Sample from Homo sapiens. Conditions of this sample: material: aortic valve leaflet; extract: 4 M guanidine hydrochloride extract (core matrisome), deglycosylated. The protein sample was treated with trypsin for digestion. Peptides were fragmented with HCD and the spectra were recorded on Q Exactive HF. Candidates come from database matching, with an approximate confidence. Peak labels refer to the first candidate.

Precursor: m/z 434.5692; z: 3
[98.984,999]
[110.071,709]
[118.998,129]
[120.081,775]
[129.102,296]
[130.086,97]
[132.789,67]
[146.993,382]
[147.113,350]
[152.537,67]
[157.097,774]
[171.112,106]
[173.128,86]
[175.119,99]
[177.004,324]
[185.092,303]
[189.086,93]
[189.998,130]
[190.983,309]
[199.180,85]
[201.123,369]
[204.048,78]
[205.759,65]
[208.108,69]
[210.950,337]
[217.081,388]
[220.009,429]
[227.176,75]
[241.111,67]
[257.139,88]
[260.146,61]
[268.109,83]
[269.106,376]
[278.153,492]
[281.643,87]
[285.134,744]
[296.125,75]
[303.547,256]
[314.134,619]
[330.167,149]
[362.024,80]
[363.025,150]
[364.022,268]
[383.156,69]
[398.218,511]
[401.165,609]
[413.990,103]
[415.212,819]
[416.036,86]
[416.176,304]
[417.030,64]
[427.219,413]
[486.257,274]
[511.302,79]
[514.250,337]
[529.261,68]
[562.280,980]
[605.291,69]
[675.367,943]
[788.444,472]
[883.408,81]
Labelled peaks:
110.071  H immonium
120.081  F immonium
129.102  y1-H2O
130.086  y1-NH3
147.113  y1
157.097  a2
185.092  b2
189.086  int TD-CO
199.180  int IL-CO
208.108  y3²⁺
217.081  int TD
227.176  int IL
241.111  int HM-CO
257.139  int FH-CO
269.106  int HM
278.153  y2
281.643  y4²⁺
285.134  int FH
296.125  int PTD-H2O
314.134  int PTD
330.167  int TDI
383.156  b4-H2O
398.218  int LFH
401.165  b4
415.212  y3
416.176  int FHM
427.219  int PTDI
486.257  a5
511.302  int LLFH
514.250  b5
529.261  int LFHM
562.280  y4
675.367  y5
788.444  y6
Peptide matches: {"SPTDILLFHMK": "near certain"}
Chemical formula: C60H96N14O16S
Precursor mass error: +0.6 ppm
Intensity explained: 70%
Protein: Collagen alpha-2(VI) chain (COL6A2, P12110)
Position in protein: 61-71
Measured neutral mass: 1300.686 Da
Specificity: one end was not made by the enzyme